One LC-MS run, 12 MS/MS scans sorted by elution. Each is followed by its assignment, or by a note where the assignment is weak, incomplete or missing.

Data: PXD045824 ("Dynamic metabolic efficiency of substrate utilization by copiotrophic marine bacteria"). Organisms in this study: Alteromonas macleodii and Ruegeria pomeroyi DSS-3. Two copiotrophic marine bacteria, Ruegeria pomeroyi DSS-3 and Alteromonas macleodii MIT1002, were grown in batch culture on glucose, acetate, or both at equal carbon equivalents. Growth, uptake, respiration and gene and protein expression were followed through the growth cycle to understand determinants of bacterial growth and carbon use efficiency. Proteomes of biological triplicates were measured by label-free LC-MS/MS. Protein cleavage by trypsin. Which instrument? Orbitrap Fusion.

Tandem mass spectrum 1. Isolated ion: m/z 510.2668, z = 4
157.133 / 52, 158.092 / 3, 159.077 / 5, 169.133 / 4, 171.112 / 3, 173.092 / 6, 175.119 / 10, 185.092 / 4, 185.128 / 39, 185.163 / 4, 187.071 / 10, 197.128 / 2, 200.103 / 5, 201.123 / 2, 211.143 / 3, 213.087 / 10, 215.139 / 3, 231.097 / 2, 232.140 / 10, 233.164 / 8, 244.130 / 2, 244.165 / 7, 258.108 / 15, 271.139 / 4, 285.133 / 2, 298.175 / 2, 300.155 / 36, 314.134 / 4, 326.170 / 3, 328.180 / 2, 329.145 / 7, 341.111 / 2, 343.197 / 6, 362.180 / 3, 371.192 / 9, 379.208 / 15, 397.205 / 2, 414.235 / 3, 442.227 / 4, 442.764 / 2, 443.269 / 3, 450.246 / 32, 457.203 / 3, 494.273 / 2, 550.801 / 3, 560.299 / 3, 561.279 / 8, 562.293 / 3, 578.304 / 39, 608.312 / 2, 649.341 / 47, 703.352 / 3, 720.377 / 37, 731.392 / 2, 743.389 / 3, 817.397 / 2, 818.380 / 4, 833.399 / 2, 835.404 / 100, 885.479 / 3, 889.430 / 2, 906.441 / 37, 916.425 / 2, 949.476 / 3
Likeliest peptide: unidentified

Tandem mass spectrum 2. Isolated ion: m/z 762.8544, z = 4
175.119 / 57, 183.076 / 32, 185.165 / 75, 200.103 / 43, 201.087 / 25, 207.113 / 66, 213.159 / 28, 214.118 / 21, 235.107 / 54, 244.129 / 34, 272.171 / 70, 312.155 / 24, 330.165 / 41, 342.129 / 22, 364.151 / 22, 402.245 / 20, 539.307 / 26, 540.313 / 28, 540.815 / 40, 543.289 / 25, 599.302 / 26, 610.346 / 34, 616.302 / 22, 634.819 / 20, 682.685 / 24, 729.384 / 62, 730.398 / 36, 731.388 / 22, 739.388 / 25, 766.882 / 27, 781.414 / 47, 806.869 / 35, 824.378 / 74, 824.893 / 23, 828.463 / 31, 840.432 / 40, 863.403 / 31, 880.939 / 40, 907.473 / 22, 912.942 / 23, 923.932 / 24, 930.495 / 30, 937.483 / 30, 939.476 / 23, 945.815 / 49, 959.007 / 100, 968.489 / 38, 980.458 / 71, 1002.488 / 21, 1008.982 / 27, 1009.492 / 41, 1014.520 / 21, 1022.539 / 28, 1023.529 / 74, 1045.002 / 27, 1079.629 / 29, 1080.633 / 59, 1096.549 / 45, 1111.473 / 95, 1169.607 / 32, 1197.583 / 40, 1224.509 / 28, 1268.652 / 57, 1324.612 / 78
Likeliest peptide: not identified

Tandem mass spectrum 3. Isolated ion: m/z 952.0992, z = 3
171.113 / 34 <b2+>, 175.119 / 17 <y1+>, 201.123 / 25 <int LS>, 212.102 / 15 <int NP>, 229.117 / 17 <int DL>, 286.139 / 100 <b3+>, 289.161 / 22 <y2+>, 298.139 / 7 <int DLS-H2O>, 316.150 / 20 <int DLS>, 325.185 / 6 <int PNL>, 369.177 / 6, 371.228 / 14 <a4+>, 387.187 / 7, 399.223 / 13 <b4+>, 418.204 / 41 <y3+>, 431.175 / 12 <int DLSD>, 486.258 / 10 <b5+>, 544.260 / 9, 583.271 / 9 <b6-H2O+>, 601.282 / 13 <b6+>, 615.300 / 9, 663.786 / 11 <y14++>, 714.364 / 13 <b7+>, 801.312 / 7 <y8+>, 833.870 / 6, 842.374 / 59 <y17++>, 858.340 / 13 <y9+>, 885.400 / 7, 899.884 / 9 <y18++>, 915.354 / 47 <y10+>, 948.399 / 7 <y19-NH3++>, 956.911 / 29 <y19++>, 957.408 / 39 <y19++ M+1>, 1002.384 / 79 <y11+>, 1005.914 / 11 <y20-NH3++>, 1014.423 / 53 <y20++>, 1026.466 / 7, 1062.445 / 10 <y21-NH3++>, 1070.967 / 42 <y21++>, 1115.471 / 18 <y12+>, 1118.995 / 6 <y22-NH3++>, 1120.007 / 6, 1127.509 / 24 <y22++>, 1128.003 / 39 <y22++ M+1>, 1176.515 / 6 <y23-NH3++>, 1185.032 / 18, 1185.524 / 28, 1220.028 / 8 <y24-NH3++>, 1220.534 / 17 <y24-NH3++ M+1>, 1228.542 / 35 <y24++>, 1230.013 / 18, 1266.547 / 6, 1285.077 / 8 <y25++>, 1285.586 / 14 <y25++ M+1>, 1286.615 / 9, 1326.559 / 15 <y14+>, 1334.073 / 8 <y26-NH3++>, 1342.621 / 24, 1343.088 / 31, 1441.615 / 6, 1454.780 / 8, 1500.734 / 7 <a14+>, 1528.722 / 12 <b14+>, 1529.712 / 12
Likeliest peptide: AVDLSDLIDNDSRNPNLSGGGDGGD(-18.01)ENR
Assignment confidence: low, 45%
Next best: AVDLSDLIDNDSRNPNLSGGGD(-18.01)GGDENR [low, 45%]
Too few site-determining ions to place the modification firmly.
Taxon: Ruegeria pomeroyi

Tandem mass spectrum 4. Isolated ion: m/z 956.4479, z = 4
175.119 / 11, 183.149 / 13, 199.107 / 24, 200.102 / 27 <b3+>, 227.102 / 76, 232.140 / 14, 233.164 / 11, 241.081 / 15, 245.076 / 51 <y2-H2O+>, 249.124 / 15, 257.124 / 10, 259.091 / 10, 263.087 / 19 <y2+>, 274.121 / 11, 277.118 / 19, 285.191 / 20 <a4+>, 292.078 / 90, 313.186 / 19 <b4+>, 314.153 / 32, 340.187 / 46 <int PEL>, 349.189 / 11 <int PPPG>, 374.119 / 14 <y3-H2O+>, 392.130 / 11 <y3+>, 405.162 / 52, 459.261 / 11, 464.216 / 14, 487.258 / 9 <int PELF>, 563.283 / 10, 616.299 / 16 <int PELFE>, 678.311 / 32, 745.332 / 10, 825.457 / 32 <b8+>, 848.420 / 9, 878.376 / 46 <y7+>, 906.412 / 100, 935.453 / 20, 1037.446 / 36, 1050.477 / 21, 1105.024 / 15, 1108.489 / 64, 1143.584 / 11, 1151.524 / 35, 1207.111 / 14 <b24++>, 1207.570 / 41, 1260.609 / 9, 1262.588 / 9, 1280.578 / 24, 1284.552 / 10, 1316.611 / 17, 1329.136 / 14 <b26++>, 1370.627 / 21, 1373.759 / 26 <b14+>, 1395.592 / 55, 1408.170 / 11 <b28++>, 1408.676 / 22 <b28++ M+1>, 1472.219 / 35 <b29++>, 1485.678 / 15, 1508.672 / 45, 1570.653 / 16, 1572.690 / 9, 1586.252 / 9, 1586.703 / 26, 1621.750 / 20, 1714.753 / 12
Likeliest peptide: AAGLLENRPPPGSLPIGEARDEGDEDTGQPELFEED via the M+2 peak
Assignment confidence: high, 85%
PTMs: none | Intensity explained: 28% | Bonds covered: 10 of 35 | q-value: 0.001 | Taxon: Ruegeria pomeroyi

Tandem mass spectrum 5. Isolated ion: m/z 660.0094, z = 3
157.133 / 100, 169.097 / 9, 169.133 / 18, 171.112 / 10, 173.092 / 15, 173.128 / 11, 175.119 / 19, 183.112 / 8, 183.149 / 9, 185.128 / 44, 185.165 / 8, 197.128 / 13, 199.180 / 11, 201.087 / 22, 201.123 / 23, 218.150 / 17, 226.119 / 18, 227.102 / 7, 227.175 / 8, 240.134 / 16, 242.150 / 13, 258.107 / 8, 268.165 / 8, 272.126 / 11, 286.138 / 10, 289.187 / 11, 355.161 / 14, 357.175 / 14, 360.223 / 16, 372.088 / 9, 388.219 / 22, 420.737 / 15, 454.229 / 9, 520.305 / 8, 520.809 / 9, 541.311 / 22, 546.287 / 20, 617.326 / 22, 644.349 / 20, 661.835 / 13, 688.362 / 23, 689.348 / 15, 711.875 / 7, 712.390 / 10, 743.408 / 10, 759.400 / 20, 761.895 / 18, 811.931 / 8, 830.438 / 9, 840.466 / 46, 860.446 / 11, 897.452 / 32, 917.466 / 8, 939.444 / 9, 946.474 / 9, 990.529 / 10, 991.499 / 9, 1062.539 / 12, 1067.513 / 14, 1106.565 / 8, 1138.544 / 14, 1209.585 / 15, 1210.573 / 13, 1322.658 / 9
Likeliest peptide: none found

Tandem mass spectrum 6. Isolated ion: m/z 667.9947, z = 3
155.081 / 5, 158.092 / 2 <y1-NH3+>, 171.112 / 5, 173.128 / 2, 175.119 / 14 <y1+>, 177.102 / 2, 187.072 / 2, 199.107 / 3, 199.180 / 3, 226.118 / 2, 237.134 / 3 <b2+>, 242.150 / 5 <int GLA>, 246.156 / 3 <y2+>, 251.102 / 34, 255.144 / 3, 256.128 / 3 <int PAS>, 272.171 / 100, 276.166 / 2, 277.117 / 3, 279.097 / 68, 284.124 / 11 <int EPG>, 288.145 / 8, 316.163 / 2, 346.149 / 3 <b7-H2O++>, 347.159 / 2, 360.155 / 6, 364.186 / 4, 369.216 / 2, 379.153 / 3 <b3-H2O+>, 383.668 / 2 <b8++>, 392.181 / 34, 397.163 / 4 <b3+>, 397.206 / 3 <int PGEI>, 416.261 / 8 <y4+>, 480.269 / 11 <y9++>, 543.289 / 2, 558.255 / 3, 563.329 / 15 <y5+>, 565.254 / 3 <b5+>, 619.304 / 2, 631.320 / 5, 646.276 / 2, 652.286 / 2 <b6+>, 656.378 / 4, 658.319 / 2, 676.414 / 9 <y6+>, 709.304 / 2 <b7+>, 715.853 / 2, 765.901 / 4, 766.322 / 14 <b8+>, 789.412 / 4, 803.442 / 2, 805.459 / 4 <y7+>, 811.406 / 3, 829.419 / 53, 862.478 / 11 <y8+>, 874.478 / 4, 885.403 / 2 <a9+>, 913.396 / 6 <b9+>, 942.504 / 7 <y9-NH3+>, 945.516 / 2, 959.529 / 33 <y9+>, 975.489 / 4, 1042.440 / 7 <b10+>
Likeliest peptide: HVC(+57.02)PASGGFEPGEIFGLAR via the M+1 peak
Assignment confidence: very high, 99%
PTMs: carbamidomethylation on C3 | Intensity explained: 33% | Bonds covered: 15 of 18 | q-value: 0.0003 | Taxon: Ruegeria pomeroyi

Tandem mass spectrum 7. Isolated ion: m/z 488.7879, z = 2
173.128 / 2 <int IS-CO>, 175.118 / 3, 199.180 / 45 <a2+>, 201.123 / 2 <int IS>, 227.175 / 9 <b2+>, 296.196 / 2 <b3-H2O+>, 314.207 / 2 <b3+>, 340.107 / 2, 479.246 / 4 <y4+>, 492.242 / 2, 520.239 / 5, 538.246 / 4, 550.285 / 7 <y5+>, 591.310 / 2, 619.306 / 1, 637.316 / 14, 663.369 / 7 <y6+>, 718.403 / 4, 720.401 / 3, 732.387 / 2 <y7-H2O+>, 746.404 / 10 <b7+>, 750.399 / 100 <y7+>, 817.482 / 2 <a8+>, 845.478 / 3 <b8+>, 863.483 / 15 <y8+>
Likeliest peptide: IISLAPEVL with a sodium ion in place of a proton (+21.982 Da); the site is not settled
Assignment confidence: high, 90%

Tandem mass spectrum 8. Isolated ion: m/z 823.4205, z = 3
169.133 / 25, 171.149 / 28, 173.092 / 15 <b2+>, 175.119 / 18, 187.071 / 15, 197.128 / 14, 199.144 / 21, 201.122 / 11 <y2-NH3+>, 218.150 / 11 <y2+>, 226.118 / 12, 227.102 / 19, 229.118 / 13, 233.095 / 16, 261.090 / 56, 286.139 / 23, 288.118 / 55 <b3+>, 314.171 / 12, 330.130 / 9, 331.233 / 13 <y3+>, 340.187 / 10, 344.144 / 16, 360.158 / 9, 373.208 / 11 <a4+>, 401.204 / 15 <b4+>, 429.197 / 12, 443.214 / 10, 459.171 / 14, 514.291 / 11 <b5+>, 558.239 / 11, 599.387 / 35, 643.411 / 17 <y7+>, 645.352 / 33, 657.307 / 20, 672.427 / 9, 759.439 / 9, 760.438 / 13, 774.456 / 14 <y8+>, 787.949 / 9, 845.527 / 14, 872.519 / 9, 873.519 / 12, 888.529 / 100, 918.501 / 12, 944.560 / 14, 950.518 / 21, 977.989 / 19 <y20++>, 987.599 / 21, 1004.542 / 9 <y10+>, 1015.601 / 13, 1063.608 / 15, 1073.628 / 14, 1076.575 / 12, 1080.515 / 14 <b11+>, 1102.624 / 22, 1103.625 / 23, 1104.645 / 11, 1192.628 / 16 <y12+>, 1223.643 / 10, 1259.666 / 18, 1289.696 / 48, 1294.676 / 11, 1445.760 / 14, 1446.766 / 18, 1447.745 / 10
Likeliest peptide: TADLLGTEGVTPVSTTEMGAAILAK + a sodium ion in place of a proton (+21.982 Da) (site open)
Assignment confidence: low, 40%

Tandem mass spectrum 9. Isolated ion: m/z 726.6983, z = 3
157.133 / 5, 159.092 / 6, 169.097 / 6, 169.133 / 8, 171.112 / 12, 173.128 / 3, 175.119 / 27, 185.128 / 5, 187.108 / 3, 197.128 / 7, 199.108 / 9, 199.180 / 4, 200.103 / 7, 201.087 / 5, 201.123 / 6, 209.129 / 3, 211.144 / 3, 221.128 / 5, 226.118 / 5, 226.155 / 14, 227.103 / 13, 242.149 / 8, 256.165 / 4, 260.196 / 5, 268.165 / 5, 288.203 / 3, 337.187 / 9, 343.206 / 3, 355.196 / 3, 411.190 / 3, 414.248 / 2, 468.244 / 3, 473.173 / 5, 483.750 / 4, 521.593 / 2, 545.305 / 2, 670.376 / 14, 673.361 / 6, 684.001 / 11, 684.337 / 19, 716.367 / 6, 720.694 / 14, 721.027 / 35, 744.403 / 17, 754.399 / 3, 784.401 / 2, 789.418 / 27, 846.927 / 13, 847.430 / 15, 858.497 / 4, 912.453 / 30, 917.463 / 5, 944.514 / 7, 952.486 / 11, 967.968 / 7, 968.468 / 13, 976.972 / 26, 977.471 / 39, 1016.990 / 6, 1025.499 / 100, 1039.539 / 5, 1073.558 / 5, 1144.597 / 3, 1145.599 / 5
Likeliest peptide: none found

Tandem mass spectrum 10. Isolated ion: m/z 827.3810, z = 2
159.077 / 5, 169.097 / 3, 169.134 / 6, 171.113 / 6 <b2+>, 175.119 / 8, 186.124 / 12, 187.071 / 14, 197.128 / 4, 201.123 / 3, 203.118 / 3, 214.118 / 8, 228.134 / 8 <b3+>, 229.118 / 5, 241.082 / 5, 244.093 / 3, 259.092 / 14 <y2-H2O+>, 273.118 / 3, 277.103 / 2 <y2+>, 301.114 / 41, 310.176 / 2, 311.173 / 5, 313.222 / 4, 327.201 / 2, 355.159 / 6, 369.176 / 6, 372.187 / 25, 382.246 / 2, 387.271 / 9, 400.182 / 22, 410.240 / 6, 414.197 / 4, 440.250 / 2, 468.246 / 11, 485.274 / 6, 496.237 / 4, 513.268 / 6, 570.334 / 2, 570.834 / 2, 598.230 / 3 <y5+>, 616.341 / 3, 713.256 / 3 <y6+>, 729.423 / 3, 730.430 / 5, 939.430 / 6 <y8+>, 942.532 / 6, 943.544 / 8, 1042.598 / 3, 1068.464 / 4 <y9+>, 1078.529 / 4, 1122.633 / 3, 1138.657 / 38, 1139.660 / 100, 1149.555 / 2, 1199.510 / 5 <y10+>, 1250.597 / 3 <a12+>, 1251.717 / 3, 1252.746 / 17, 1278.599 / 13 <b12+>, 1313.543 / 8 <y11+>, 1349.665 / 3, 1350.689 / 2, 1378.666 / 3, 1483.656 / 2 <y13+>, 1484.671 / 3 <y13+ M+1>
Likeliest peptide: GLGLNMELLDAEVEE + a sodium ion in place of a proton (+21.982 Da) (site open)
Assignment confidence: low, 40%

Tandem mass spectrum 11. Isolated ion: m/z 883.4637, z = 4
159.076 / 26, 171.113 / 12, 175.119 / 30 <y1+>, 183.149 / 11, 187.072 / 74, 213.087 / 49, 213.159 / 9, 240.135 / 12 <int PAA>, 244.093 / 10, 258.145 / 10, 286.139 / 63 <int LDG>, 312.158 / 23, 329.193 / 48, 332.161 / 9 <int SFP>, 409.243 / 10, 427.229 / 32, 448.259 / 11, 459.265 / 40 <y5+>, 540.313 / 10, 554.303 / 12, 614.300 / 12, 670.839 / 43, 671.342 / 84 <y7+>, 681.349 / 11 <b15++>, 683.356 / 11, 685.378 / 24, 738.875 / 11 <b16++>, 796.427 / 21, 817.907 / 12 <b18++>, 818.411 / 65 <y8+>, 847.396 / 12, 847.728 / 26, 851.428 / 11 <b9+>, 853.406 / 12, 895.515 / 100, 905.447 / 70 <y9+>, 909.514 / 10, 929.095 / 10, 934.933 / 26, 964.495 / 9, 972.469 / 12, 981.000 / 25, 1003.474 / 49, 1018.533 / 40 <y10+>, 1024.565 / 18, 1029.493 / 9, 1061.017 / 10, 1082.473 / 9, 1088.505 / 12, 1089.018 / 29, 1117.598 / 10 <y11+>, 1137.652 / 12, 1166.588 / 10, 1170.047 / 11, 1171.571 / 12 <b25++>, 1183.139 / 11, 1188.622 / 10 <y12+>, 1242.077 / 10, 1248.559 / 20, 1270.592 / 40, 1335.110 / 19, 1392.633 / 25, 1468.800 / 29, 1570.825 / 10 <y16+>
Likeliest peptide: HGGKVEAATPAASALDGTPDIPDVAAVLSFPDAAAAR via the M+1 peak
Assignment confidence: high, 90%
PTMs: none | Intensity explained: 33% | Bonds covered: 13 of 36 | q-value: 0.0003 | Taxon: Ruegeria pomeroyi

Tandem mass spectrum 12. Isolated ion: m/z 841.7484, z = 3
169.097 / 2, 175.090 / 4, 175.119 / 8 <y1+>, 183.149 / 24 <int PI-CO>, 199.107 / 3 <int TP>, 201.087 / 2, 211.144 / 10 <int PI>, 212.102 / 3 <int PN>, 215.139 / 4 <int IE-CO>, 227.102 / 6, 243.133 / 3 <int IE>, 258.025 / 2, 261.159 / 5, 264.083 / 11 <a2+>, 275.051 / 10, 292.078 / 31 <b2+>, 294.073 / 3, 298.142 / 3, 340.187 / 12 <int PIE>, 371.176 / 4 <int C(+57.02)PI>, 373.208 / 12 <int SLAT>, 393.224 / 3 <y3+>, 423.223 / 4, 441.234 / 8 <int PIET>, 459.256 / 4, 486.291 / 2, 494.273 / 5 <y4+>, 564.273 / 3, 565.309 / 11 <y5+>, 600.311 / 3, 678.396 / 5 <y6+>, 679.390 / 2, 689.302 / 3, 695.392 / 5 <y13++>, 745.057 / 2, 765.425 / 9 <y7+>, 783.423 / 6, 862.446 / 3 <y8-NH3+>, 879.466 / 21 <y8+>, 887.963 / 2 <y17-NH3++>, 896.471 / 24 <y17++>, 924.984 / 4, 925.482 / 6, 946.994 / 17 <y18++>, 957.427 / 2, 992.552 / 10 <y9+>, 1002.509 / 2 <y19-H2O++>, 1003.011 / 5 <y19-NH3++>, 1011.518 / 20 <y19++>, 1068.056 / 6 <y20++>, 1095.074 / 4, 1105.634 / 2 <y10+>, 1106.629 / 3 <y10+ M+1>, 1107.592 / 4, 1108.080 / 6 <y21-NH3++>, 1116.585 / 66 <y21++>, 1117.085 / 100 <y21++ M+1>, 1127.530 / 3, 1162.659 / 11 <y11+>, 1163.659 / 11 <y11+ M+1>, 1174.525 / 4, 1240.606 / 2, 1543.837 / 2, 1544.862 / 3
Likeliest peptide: MC(+57.02)PIETPEGPNIGLINSLATFAR plus a sodium ion in place of a proton (+21.982 Da), site not determined
Assignment confidence: high, 90%
Taxon: Ruegeria pomeroyi